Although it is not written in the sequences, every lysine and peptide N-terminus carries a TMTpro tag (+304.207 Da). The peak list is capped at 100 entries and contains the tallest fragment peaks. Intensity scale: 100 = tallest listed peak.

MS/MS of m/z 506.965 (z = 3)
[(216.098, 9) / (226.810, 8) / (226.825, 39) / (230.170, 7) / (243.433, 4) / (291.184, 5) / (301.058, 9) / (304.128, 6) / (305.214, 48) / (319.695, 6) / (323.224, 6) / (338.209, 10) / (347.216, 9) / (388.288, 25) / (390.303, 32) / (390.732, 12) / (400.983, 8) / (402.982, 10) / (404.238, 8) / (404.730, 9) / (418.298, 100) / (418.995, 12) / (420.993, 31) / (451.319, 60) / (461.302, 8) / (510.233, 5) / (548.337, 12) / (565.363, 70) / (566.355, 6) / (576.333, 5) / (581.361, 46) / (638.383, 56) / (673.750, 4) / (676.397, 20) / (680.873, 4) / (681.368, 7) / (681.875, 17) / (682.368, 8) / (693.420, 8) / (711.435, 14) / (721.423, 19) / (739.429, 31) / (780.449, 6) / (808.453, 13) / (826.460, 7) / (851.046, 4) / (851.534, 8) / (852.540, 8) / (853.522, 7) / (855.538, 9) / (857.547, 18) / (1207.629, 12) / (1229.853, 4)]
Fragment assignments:
  451.319 y1
  565.363 y2
  693.420 y3
  347.216 y3(2+)
  780.449 y4
  390.732 y4(2+)
  418.298 b1
  581.361 b2
  638.383 b3
  739.429 b4
  826.460 b5
  548.337 y2-NH3
  676.397 y3-NH3
  721.423 b4-H2O
  808.453 b5-H2O
  390.303 a1
  711.435 a4
  216.098 internal SQ
  305.214 intact tag
Peptide: IYGTSQNK - 0.99
Elemental formula: C55[13C]14H113N13[15N]4O20
Calculated mass: 1517.8699 Da
Explained intensity: 63%
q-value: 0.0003
Protein match: Cysteine desulfurase (csdB, Q6MRA3)
Location: 327-334
Stretches of unproven order: none

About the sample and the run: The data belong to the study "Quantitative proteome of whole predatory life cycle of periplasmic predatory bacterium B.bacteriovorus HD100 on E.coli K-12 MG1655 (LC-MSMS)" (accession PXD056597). The specimen is from Bdellovibrio bacteriovorus HD100. The sample: strain: HD100 and K-12 MG1655; material: cell pellet; genotype: wild type; medium: Ca/HEPES buffer. Peptides were produced with trypsin as the protease. Mass spectrometer used: Orbitrap Fusion Lumos.